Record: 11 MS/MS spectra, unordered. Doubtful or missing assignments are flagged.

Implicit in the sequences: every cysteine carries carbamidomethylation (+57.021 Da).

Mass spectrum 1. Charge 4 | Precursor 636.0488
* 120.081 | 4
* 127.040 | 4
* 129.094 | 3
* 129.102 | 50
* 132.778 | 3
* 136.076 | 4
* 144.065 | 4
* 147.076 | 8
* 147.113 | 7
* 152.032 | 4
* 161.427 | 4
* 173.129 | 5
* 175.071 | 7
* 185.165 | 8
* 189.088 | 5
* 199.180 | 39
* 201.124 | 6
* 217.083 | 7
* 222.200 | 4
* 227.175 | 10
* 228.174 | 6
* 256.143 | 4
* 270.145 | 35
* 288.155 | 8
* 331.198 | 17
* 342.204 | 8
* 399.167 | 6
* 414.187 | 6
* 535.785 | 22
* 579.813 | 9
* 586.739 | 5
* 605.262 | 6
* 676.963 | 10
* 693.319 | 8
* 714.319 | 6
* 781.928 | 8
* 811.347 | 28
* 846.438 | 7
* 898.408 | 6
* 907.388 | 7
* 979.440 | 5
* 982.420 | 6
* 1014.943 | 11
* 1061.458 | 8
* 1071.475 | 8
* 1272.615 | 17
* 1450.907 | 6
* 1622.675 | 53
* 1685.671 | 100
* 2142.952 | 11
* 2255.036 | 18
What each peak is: 147.113 is y1, 414.187 is y6^2, 586.739 is y9^2, 1685.671 is y13, 907.388 is y14^2, 605.262 is y14^3, 714.319 is y17^3, 175.071 is b2, 288.155 is b3, 129.102 is y1-H2O, 979.440 is y8-CH4SO, 270.145 is b3-H2O, 147.076 is a2, 342.204 is int(LLD), 399.167 is int(PWD)
Proposed peptide: SSILLDVKPWDDETDM(ox)KEM(ox)EK
Probability: 0.90
Calculated mass: 2540.1662 Da; Precursor error: -0.1 ppm; Cleavages seen: 8 of 20; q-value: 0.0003; Residues the ladder does not order: L5-V7, P9-D12, E13-D15, M16-E20

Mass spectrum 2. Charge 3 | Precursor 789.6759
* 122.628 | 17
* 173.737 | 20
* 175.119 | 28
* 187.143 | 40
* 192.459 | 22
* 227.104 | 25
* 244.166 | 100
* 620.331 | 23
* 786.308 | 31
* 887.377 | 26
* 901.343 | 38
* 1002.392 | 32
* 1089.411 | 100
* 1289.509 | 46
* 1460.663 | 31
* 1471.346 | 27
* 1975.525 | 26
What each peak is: 175.119 is y1, 786.308 is y6, 901.343 is y7, 1002.392 is y8, 1089.411 is y9, 1289.509 is y11, 187.143 is a2, 227.104 is int(PE)
Proposed peptide: TIM(ox)VNYNPETVSTDYDMSDR
Probability: 0.90
Calculated mass: 2366.0042 Da; Precursor error: +0.7 ppm; Cleavages seen: 6 of 19; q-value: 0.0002; Residues the ladder does not order: T1-E9, T10-V11, Y15-D19

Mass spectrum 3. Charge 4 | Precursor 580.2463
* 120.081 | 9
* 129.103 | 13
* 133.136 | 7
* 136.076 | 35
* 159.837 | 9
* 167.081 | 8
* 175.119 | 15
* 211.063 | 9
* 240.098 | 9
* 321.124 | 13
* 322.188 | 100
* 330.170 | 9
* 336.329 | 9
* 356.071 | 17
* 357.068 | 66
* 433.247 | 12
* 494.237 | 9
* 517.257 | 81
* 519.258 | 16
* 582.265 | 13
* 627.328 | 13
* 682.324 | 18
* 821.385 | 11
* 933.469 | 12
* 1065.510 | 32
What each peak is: 175.119 is y1, 322.188 is y2, 494.237 is y4, 682.324 is y6, 120.081 is F immonium, 136.076 is Y immonium
Proposed peptide: MYDRPLAEHM(ox)CSETSGDFR
Probability: 0.35
Other contenders: M(ox)YDRPLAEHMCSETSGDFR - 0.25; other - 0.40
Same sequence; the site is what is uncertain.

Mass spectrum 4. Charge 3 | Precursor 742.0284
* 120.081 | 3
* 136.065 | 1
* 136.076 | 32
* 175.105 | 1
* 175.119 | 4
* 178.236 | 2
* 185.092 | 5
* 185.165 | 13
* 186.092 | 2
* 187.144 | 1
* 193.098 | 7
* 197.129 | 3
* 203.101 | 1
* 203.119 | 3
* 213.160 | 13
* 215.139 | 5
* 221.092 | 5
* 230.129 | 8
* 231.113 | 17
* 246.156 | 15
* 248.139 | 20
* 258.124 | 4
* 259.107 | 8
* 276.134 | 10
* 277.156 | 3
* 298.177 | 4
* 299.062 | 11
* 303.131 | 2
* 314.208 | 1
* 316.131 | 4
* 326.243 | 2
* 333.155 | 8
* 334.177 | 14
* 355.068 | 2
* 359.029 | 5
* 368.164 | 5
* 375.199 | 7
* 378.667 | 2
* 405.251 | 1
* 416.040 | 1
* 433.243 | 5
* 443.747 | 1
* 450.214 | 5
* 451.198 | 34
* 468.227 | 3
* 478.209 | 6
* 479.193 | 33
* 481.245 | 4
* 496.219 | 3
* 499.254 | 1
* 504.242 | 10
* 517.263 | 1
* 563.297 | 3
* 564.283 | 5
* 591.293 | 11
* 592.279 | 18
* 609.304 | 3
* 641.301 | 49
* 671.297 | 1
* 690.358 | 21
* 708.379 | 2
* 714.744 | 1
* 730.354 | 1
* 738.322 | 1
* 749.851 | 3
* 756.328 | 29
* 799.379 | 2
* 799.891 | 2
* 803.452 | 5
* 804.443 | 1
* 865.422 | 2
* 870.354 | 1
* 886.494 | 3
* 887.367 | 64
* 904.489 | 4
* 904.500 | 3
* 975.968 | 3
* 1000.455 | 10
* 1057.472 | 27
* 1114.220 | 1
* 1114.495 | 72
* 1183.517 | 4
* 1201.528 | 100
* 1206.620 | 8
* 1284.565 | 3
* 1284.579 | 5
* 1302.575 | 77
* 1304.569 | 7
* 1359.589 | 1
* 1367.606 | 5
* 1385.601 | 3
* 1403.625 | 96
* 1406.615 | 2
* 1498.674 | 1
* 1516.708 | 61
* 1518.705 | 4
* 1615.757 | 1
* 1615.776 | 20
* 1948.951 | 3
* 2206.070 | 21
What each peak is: 175.119 is y1, 246.156 is y2, 375.199 is y3, 504.242 is y4, 641.301 is y5, 756.328 is y6, 378.667 is y6^2, 887.367 is y7, 1000.455 is y8, 1057.472 is y9, 1114.495 is y10, 1201.528 is y11, 1302.575 is y12, 1403.625 is y13, 1516.708 is y14, 1615.776 is y15, 1948.951 is y18, 276.134 is b2, 333.155 is b3, 496.219 is b4, 609.304 is b5, 708.379 is b6, 738.322 is y6-H2O, 1183.517 is y11-H2O, 1284.565 is y12-H2O, 1385.601 is y13-H2O, 749.851 is y14-H2O^2, 799.379 is y15-H2O^2, 258.124 is b2-H2O, 259.107 is b2-NH3, 316.131 is b3-NH3, 478.209 is b4-H2O, 479.193 is b4-NH3, 591.293 is b5-H2O, 592.279 is b5-NH3, 690.358 is b6-H2O, 803.452 is b7-H2O, 904.489 is b8-H2O, 1206.620 is b12-H2O, 248.139 is a2, 468.227 is a4, 185.092 is int(TT-H2O), 185.165 is int(LV-CO), 187.144 is int(LT-CO), 193.098 is int(GY-CO), 197.129 is int(LT-H2O), 203.101 is int(TT), 213.160 is int(LV), 215.139 is int(LT), 221.092 is int(GY), 277.156 is int(YL), 303.131 is int(TSGG), 314.208 is int(VLT), 326.243 is int(LVL), 334.177 is int(GYL), 368.164 is int(FGY), 433.243 is int(GYLV), 481.245 is int(FGYL), 120.081 is F immonium, 136.076 is Y immonium
Proposed peptide: QFGYLVLTTSGGIMDHEEAR
Probability: 0.99
Calculated mass: 2223.0630 Da; Precursor error: +0.2 ppm; Cleavages seen: 18 of 19; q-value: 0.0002; Residues the ladder does not order: Q1-F2

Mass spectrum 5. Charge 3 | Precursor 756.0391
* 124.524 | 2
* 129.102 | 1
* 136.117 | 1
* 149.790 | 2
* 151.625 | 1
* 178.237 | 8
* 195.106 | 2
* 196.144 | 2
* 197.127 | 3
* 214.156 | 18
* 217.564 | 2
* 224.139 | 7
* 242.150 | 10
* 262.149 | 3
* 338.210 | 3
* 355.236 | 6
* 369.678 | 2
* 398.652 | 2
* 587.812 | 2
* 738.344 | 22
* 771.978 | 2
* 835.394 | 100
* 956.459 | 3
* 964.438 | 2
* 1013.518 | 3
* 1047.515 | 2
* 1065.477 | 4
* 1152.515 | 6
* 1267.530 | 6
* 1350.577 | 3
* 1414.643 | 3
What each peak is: 262.149 is y2, 738.344 is y6, 369.678 is y6^2, 835.394 is y7, 964.438 is y8, 1065.477 is y9, 1152.515 is y10, 1267.530 is y11, 956.459 is y17^2, 242.150 is b2, 355.236 is b3, 1350.577 is y12-CH4SO, 224.139 is b2-H2O, 338.210 is b3-NH3, 214.156 is a2
Proposed peptide: QLIVGVNKM(ox)DSTEPPYSESR
Probability: 0.90
Calculated mass: 2265.0947 Da; Precursor error: +0.3 ppm; Cleavages seen: 9 of 19; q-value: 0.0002; Residues the ladder does not order: Q1-L2, V4-M9, P15-E18, S19-R20

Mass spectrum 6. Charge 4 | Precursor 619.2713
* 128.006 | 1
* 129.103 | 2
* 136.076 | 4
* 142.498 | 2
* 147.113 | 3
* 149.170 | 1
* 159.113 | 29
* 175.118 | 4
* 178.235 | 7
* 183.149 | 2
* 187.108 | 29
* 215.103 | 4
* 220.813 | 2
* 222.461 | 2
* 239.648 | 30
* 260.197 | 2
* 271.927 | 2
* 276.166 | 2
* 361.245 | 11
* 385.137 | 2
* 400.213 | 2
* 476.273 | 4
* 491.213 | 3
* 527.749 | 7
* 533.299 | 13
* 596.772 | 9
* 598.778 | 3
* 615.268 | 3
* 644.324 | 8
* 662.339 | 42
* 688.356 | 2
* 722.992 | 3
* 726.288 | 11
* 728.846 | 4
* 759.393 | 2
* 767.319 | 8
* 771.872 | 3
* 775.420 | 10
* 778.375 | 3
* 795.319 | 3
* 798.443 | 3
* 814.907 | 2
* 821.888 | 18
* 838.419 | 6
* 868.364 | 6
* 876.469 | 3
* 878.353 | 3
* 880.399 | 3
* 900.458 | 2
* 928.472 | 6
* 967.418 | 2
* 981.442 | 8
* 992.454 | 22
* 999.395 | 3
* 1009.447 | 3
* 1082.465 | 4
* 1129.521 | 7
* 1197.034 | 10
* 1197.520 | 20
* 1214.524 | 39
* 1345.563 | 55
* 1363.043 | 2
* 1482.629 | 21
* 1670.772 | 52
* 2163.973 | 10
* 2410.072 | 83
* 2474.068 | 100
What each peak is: 175.118 is y1, 239.648 is y3^2, 838.419 is y7, 527.749 is y9^2, 1214.524 is y10, 1345.563 is y11, 1482.629 is y12, 2163.973 is y18, 992.454 is b8, 1129.521 is b9, 767.319 is b19^3, 2474.068 is p, 136.076 is Y immonium
Proposed peptide: M(ox)YDRPLAEHMCSETSGDFRR
Probability: 0.90
Calculated mass: 2473.0573 Da; Precursor error: -0.5 ppm; Cleavages seen: 8 of 19; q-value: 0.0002; Residues the ladder does not order: M1-Y2, D3-E8, S12-E13, T14-D17, F18-R19

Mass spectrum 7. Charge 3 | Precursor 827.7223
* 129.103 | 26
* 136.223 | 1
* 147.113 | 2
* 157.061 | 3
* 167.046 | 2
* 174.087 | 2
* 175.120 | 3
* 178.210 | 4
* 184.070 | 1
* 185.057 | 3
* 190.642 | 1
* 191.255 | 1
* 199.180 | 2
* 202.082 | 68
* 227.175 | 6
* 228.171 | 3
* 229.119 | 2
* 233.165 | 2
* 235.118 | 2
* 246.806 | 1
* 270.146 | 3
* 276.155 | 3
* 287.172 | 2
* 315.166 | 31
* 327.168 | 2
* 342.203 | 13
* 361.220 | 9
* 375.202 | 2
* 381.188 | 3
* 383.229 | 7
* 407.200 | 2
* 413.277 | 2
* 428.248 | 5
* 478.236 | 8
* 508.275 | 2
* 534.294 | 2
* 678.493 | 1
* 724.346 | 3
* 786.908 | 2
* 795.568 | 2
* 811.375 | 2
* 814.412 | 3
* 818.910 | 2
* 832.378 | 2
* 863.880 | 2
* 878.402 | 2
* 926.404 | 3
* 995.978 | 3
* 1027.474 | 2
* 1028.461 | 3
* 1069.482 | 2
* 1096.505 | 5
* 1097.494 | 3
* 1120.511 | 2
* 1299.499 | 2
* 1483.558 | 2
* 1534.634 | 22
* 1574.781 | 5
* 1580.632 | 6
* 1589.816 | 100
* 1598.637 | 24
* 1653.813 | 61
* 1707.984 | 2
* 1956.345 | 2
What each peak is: 147.113 is y1, 276.155 is y2, 407.200 is y3, 478.236 is y4, 724.346 is y6, 1299.499 is y11, 1598.637 is y13, 863.880 is y14^2, 1027.474 is y17^2, 202.082 is b2, 315.166 is b3, 428.248 is b4, 129.103 is y1-H2O, 1483.558 is y12-H2O, 1534.634 is y13-CH4SO, 1580.632 is y13-H2O, 184.070 is b2-H2O, 185.057 is b2-NH3, 174.087 is a2, 287.172 is a3, 342.203 is int(ILD)
Proposed peptide: SNIILDVKPW(ox)DDETDM(ox)VAMEK
Probability: 0.85
Other contenders: SNIILDVKP(ox)WDDETDM(ox)VAMEK - 0.05
Same sequence; the site is what is uncertain.
Calculated mass: 2480.1451 Da; Precursor error: -0.0 ppm; Cleavages seen: 11 of 20; Residues the ladder does not order: S1-N2, L5-V7, P9-W10, D11-D15, M16-V17

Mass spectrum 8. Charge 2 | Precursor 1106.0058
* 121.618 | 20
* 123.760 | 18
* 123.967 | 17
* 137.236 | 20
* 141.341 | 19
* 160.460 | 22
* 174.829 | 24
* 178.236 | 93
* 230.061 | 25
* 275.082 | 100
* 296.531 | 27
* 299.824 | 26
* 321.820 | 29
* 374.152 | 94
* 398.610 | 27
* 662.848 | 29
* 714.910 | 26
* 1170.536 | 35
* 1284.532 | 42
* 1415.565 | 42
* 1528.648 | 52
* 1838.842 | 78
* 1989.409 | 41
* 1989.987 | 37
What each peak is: 1284.532 is y11, 1415.565 is y12, 1528.648 is y13, 275.082 is b2, 374.152 is b3
Proposed peptide: CNVPLVLMNSFNTDDDTQK
Probability: 0.90
Calculated mass: 2209.9984 Da; Precursor error: -0.6 ppm; Cleavages seen: 5 of 18; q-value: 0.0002; Residues the ladder does not order: C1-N2, P4-V6, N9-K19

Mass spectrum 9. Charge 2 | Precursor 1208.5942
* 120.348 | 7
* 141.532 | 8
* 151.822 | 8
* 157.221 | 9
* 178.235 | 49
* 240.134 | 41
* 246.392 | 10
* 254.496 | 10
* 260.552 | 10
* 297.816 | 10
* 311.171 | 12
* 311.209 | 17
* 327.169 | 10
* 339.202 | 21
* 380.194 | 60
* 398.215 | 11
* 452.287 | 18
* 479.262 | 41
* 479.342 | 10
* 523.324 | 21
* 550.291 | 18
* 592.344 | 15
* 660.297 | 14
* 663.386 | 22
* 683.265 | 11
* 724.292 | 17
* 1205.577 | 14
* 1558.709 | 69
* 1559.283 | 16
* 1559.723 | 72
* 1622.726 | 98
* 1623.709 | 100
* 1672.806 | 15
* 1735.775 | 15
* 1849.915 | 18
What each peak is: 724.292 is y6, 1622.726 is y15, 1735.775 is y16, 327.169 is b4, 660.297 is y6-CH4SO, 1558.709 is y15-CH4SO, 380.194 is b5-H2O, 550.291 is b7-H2O, 663.386 is b8-H2O, 240.134 is int(APA), 311.171 is int(APAA), 339.202 is int(PAAV), 452.287 is int(PAAVI), 1559.723 is y15-CH4SO iso1
Proposed peptide: ASAPAAVILPAADLSSAWSNDNM(ox)K
Probability: 0.60
Other contenders: other - 0.40

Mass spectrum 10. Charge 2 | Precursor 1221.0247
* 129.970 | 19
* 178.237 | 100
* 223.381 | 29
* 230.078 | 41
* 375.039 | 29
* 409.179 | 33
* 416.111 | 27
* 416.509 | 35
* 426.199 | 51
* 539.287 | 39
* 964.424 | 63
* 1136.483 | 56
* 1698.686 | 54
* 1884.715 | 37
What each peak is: 964.424 is y9, 1136.483 is y11, 1698.686 is y16, 230.078 is b2, 426.199 is b4-H2O, 539.287 is b5-H2O
Proposed peptide: DNLTLWTSDMQGDGESGETEQK
Probability: 0.60
Other contenders: other - 0.40

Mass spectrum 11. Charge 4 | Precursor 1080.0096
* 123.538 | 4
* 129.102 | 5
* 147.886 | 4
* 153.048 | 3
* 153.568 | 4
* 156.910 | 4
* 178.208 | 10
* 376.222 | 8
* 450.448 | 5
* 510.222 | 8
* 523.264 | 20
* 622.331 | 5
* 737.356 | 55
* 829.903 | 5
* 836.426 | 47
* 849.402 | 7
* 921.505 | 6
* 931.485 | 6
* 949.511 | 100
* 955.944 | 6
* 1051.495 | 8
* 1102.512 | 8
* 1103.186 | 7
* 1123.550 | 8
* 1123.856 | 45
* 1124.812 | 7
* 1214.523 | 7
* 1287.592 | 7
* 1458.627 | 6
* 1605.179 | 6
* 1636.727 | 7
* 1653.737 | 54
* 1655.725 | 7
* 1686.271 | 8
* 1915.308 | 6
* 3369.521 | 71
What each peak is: 376.222 is y3, 849.402 is y8, 1214.523 is y11, 1653.737 is y15, 955.944 is y17^2, 523.264 is b5, 622.331 is b6, 737.356 is b7, 836.426 is b8, 949.511 is b9, 129.102 is y1-H2O, 1636.727 is y15-NH3, 931.485 is b9-H2O, 510.222 is int(PPEAD)
Proposed peptide: HSNALVDVLPPEADSSISM(ox)LQADEKPDVQYSDIGGMDTQK
Probability: 0.90
Calculated mass: 4316.0101 Da; Precursor error: -0.2 ppm; Cleavages seen: 10 of 39; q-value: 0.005; Residues the ladder does not order: H1-L5, P10-D23, E24-K25, P26-Q29, Y30-D32, I33-D37, T38-K40

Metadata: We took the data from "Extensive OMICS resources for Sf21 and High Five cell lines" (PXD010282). The study's record names Spodoptera frugiperda and Trichoplusia ni. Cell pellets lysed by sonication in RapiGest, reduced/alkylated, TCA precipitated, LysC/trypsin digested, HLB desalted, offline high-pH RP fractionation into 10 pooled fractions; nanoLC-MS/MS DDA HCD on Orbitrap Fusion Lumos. The enzyme used for digestion was trypsin. The software merged each recognised isotope cluster into one peak at charge 1.